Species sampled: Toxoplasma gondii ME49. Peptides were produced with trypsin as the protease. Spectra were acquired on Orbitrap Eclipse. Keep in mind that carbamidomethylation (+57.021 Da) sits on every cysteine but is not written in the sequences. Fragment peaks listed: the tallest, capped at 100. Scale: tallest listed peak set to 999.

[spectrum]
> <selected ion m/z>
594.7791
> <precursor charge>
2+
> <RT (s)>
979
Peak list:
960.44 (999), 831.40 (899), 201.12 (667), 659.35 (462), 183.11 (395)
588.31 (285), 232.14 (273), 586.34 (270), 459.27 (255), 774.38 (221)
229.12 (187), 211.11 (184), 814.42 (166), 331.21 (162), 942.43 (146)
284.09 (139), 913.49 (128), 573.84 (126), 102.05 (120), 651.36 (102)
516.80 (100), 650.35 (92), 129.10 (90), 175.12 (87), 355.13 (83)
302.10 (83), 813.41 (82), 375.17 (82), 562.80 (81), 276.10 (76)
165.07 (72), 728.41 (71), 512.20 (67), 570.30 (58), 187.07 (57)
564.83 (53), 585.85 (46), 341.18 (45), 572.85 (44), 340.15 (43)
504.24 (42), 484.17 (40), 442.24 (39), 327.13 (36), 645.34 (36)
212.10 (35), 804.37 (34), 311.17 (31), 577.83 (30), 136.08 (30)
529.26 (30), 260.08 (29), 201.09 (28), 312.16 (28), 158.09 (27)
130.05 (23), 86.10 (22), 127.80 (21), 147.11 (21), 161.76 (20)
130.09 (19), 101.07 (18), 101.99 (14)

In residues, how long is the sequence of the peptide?
Residues: 11.

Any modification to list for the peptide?
No.

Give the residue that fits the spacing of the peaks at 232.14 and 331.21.
For a gap of 99.07, the match is valine (V), with residue mass 99.07.

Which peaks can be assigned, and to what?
{"y1 +R": 175.12, "y2 +G": 232.14, "y3 +V": 331.21, "y4 +Q": 459.27, "y5 +E": 588.31, "y6 +A": 659.35, "y7 +D": 774.38, "y8 +G": 831.40, "y9 +E": 960.44, "b2 +EV": 229.12, "y1-NH3": 158.09, "y4-NH3": 442.24, "y5-H2O": 570.30, "y9-H2O": 942.43, "b2-H2O": 211.11, "b3-H2O": 340.15, "b5-H2O": 512.20, "a1": 102.05, "a2": 201.12, "EG internal": 187.07, "EGD-H2O internal": 284.09, "EGD internal": 302.10, "imm. Q": 101.07}

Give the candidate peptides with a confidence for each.
1. EVEGDAEQVGR: 99%

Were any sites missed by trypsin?
None were missed.

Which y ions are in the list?
y1, y2, y3, y4, y5, y6, y7, y8 and y9.